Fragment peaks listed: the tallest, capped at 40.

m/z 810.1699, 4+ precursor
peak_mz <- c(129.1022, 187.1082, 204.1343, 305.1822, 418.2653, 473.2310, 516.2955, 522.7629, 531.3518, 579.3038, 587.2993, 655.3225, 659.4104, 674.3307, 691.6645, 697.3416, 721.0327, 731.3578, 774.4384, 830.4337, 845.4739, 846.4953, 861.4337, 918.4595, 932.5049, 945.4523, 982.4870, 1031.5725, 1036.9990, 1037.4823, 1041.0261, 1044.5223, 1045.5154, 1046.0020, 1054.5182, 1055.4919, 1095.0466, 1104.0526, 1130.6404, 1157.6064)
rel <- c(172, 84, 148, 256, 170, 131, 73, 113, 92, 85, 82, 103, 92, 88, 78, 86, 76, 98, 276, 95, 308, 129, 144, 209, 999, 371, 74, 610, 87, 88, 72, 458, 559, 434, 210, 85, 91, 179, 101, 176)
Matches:
1. KEDLTGSVDVLSSKDFNQGSVVSADQLLTGK (99%)
Chemical formula: C138H229N37O52
Explained intensity: 92%
Bonds covered: 20 of 30
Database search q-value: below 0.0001
Species: Cellulophaga lytica
Precursor neutral mass: 3236.650 Da
Marked peaks:
129.1022	y1-H2O
187.1082	y2-NH3
204.1343	y2
305.1822	y3
418.2653	y4
473.2310	b9++
516.2955	y10++
522.7629	b10++
531.3518	y5
579.3038	b11++
587.2993	b5
655.3225	b18+++
659.4104	y6
674.3307	b19+++
731.3578	b7
774.4384	y7
830.4337	b8
845.4739	y8
861.4337	b16++
918.4595	b17++
932.5049	y9
945.4523	b9
982.4870	b18++
1031.5725	y10
1041.0261	y20++
1044.5223	b10
1045.5154	b20-H2O++
1046.0020	b20-NH3++
1054.5182	b20++
1095.0466	b21-H2O++
1104.0526	b21++
1130.6404	y11
1157.6064	b11

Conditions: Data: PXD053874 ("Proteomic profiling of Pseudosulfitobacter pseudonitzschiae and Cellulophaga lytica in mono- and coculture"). Species listed for the study: Cellulophaga lytica and Pseudosulfitobacter pseudonitzschiae. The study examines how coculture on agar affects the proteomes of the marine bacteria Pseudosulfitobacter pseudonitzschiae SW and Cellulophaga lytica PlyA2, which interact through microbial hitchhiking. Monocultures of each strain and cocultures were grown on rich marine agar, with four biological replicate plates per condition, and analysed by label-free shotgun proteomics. Sample conditions: material: cells from agar colonies; medium: RMAR agar (1.2% agar). The digest was prepared with trypsin. Instrument and fragmentation method: Orbitrap Exploris 480, HCD.